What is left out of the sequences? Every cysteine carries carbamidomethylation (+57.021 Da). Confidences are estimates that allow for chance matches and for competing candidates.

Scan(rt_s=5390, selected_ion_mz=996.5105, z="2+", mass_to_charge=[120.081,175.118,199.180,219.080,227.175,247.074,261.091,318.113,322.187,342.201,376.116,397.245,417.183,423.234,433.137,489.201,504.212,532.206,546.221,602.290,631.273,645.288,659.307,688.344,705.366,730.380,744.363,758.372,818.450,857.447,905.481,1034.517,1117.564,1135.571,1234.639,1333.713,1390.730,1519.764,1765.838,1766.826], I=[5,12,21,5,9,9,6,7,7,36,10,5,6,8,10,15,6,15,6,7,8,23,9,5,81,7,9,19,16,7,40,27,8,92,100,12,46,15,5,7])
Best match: LIDMEGVVTESLPNATFR (confidence 99%)
Mods: none; Chemical formula: C87H142N22O29S; Calculated mass: 1991.0034 Da; Bonds covered: 14 of 17; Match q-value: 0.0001; Organism: Marchantia polymorpha; Stretches of unproven order: P13-A15
Peak assignments:
- 175.118: y1
- 322.187: y2
- 423.234: y3
- 705.366: y6
- 818.450: y7
- 905.481: y8
- 1034.517: y9
- 1135.571: y10
- 1234.639: y11
- 1333.713: y12
- 1390.730: y13
- 1519.764: y14
- 1765.838: y16
- 227.175: b2
- 342.201: b3
- 659.307: b6
- 758.372: b7
- 857.447: b8
- 688.344: y6-NH3
- 1117.564: y10-H2O
- 199.180: a2
- 730.380: a7
- 219.080: int DM-CO
- 247.074: int DM
- 261.091: int ME
- 318.113: int MEG
- 376.116: int DME
- 433.137: int DMEG
- 489.201: int IDME
- 120.081: imm(F)
- 1766.826: y16 isotope

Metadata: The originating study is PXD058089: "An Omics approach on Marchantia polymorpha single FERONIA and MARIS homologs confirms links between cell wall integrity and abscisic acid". Sample source (organism): Marchantia polymorpha. Recorded for this sample: run type: fraction series; material: thallus with rhizoids; pooled conditions: Tak-1, Tak-2, Mpfer-1, Mpmri-1; extract: strong cation exchange fractionation; fraction: SCX fraction 6. Proteins were digested with trypsin. The peptide ions were fragmented by HCD; the mass spectrometer was Q Exactive Plus.